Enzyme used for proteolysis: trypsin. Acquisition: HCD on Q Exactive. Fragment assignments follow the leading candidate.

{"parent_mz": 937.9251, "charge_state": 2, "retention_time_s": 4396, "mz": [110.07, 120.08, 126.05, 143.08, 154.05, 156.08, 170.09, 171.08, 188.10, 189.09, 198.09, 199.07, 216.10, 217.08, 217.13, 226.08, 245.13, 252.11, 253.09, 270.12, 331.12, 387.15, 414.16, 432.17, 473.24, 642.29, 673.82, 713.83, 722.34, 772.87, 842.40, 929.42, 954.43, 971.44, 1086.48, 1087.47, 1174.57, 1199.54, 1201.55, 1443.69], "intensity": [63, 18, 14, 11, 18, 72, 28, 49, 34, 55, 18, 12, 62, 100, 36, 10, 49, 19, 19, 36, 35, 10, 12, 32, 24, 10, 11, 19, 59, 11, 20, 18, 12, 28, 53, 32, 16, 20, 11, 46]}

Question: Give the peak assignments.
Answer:
156.08 → y1 +H
270.12 → y2 +N
642.29 → y5 +RTD
842.40 → y7 +SL
971.44 → y8 +E
1086.48 → y9 +D
1199.54 → y10 +I
673.82 → y11++ +F
1443.69 → y12 +P
722.34 → y12++
772.87 → y13++ +T
217.08 → b2 +SE
331.12 → b3 +N
432.17 → b4 +T
252.11 → y2-H2O
253.09 → y2-NH3
954.43 → y8-NH3
713.83 → y12-NH3++
199.07 → b2-H2O
414.16 → b4-H2O
189.09 → a2
929.42 → p-NH3++
188.10 → int. NT-CO
198.09 → int. NT-H2O
216.10 → int. NT
217.13 → int. PF-CO
245.13 → int. PF
473.24 → int. PFID
110.07 → imm H
120.08 → imm F

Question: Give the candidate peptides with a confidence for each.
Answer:
1) SENTPFIDESLRTDNH | 0.99

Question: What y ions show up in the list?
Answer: y1, y2, y5, y7, y8, y9, y10, y11, y12 and y13.

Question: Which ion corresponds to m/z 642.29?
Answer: For m/z 642.29, the assignment is y5: the last 5 residues (RTDNH), charge 1+.

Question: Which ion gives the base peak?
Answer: m/z: 217.08 | Ion: b2 | Description: the first 2 residues (SE), charge 1+